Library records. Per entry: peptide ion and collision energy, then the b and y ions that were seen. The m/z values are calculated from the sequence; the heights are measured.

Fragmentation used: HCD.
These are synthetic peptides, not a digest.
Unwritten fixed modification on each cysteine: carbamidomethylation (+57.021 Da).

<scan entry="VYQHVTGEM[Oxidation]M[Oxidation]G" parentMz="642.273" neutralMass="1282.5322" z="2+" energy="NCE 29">
<mass_to_charge>223.075 263.139 370.110 391.198 457.722 528.257 531.240 556.174 604.757 627.325 657.222 728.373 785.394 914.437 1061.472</mass_to_charge>
<RelativeIntensity>999 150 470 130 120 400 410 120 70 400 110 350 70 549 290</RelativeIntensity>
<ann>"y2" "b2" "y3" "b3" "b8++" "b4" "b9++" "y5" "b10++" "b5" "y6" "b6" "b7" "b8" "b9"</ann>
</scan>

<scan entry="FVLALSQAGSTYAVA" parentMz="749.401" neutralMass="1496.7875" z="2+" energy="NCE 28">
<mass_to_charge>189.123 247.144 260.160 360.228 423.224 431.265 544.349 631.381 759.440 830.477 887.499 974.531 1075.578 1238.642 1309.679</mass_to_charge>
<RelativeIntensity>999 868 202 511 95 642 642 166 285 357 131 238 440 226 547</RelativeIntensity>
<ann>"y2" "b2" "y3" "b3" "y4" "b4" "b5" "b6" "b7" "b8" "b9" "b10" "b11" "b12" "b13"</ann>
</scan>

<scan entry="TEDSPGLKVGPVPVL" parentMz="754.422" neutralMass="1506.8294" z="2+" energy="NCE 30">
<mass_to_charge>132.102 231.098 231.170 328.223 346.124 433.157 530.209 538.347 541.280 587.231 590.814 639.340 680.434 700.315 808.529 828.410 927.478 978.635 984.500 1075.687 1081.552 1180.621 1277.746</mass_to_charge>
<RelativeIntensity>50 300 100 999 190 130 20 40 20 10 30 60 30 80 70 30 90 40 60 250 30 370 60</RelativeIntensity>
<ann>"y1" "b2" "y2" "y3" "b3" "b4" "b5" "y11++" "b11++" "b6" "b12++" "b13++" "y7" "b7" "y8" "b8" "b9" "y10" "b10" "y11" "b11" "b12" "y13"</ann>
</scan>

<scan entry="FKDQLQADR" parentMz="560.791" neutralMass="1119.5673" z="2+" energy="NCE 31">
<mass_to_charge>175.119 276.171 290.146 361.183 391.198 487.257 489.242 519.256 602.326 632.340 730.384 845.411 946.463 973.506</mass_to_charge>
<RelativeIntensity>120 150 20 80 90 320 170 20 180 20 210 999 20 30</RelativeIntensity>
<ann>"y1" "b2" "y2" "y3" "b3" "y8++" "y4" "b4" "y5" "b5" "y6" "y7" "b8" "y8"</ann>
</scan>

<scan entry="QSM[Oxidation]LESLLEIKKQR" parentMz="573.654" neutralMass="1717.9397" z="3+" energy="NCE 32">
<mass_to_charge>175.119 216.098 280.187 303.178 336.729 363.133 401.251 431.272 457.793 514.335 557.851 559.367 622.372 672.452 678.914 752.432 795.948 801.494 805.376 914.578 1027.662 1114.694</mass_to_charge>
<RelativeIntensity>151 70 81 116 244 35 93 349 279 116 929 430 999 314 790 174 163 383 23 197 23 81</RelativeIntensity>
<ann>"y1" "b2" "y4++" "y2" "y5++" "b3" "y6++" "y3" "y7++" "y8++" "y9++" "y4" "y10++" "y5" "y11++" "y12++" "y13++" "y6" "b7" "y7" "y8" "y9"</ann>
</scan>

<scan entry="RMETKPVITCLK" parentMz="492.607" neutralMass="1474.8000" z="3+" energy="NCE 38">
<mass_to_charge>147.113 260.197 288.149 323.671 372.197 415.744 417.191 420.228 421.731 478.273 518.239 521.275 528.797 608.812 634.359 646.334 733.428 830.480 842.455</mass_to_charge>
<RelativeIntensity>240 210 160 20 160 140 519 400 100 30 420 639 20 20 819 999 430 350 40</RelativeIntensity>
<ann>"y1" "y2" "b2" "b5++" "b6++" "y7++" "b3" "y3" "b7++" "b8++" "b4" "y4" "b9++" "b10++" "y5" "b5" "y6" "y7" "b7"</ann>
</scan>

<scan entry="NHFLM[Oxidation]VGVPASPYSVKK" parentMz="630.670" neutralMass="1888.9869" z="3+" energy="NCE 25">
<mass_to_charge>147.113 252.109 330.152 361.216 379.686 399.178 404.732 408.197 457.731 488.777 506.258 512.262 538.311 659.297 721.424 758.365 808.456 815.387 819.950 879.493 914.455 976.546 1075.615</mass_to_charge>
<RelativeIntensity>10 30 40 30 40 10 10 330 90 999 10 30 10 80 90 70 90 360 40 70 460 729 10</RelativeIntensity>
<ann>"y1" "b2" "b5++" "y6++" "b6++" "b3" "y7++" "b7++" "b8++" "y9++" "b9++" "b4" "y10++" "b5" "y6" "b6" "y7" "b7" "y15++" "y8" "b8" "y9" "y10"</ann>
</scan>

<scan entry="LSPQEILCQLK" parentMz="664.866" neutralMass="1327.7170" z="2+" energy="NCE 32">
<mass_to_charge>147.113 201.123 260.197 388.255 516.281 548.286 555.277 564.808 608.324 661.370 774.454 903.497 1031.555 1069.535 1128.608 1215.640</mass_to_charge>
<RelativeIntensity>160 230 70 30 20 150 30 999 70 200 160 380 120 20 130 20</RelativeIntensity>
<ann>"y1" "b2" "y2" "y3" "y8++" "y4" "b5" "y9++" "y10++" "y5" "y6" "y7" "y8" "b9" "y9" "y10"</ann>
</scan>

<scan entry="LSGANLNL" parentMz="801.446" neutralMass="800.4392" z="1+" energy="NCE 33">
<mass_to_charge>201.123 246.145 258.145 329.182 359.229 443.225 473.272 556.309 601.330 670.352 688.362</mass_to_charge>
<RelativeIntensity>118 263 171 237 79 999 39 592 26 447 92</RelativeIntensity>
<ann>"b2" "y2" "b3" "b4" "y3" "b5" "y4" "b6" "y6" "b7" "y7"</ann>
</scan>

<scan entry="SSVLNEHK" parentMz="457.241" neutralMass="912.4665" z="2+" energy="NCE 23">
<mass_to_charge>147.113 175.071 274.140 284.172 320.674 370.208 387.224 413.214 413.725 527.257 640.341 739.410 826.442</mass_to_charge>
<RelativeIntensity>130 310 230 120 40 789 60 50 360 460 999 569 50</RelativeIntensity>
<ann>"y1" "b2" "b3" "y2" "y5++" "y6++" "b4" "y3" "y7++" "y4" "y5" "y6" "y7"</ann>
</scan>

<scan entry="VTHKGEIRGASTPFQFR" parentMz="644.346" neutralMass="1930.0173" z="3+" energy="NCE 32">
<mass_to_charge>175.119 201.123 338.182 347.687 466.277 583.807 597.314 619.336 640.349 652.341 694.367 704.870 733.381 795.415 797.428 805.426 865.958 882.447 916.482 1010.505</mass_to_charge>
<RelativeIntensity>90 40 110 30 50 10 20 30 360 40 90 40 999 10 859 20 300 30 60 40</RelativeIntensity>
<ann>"y1" "b2" "b3" "y5++" "b4" "y10++" "y4" "b12++" "y11++" "b6" "y5" "y12++" "y13++" "y6" "y14++" "b15++" "y15++" "y7" "y16++" "y9"</ann>
</scan>

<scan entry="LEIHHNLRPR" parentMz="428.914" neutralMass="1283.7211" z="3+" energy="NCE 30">
<mass_to_charge>175.119 243.134 271.182 272.172 328.204 396.733 465.262 493.277 521.805 541.357 586.326 655.400 792.459</mass_to_charge>
<RelativeIntensity>50 320 10 90 60 799 939 20 999 30 759 100 90</RelativeIntensity>
<ann>"y1" "b2" "y4++" "y2" "y5++" "y6++" "y7++" "b4" "y8++" "y4" "y9++" "y5" "y6"</ann>
</scan>

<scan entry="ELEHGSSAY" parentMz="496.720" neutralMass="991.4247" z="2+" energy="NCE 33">
<mass_to_charge>182.081 253.118 509.235 566.257 621.263 653.289 740.321 750.305 811.358</mass_to_charge>
<RelativeIntensity>999 100 70 80 20 100 150 10 110</RelativeIntensity>
<ann>"y1" "y2" "b4" "b5" "y6" "b6" "b7" "y7" "b8"</ann>
</scan>

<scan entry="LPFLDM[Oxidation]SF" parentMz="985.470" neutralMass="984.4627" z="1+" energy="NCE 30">
<mass_to_charge>166.086 211.144 253.118 358.213 400.154 471.297 515.181 586.324 628.265 733.359 775.333 820.391 872.386</mass_to_charge>
<RelativeIntensity>20 390 40 999 110 270 70 500 60 120 30 70 370</RelativeIntensity>
<ann>"y1" "b2" "y2" "b3" "y3" "b4" "y4" "b5" "y5" "b6" "y6" "b7" "y7"</ann>
</scan>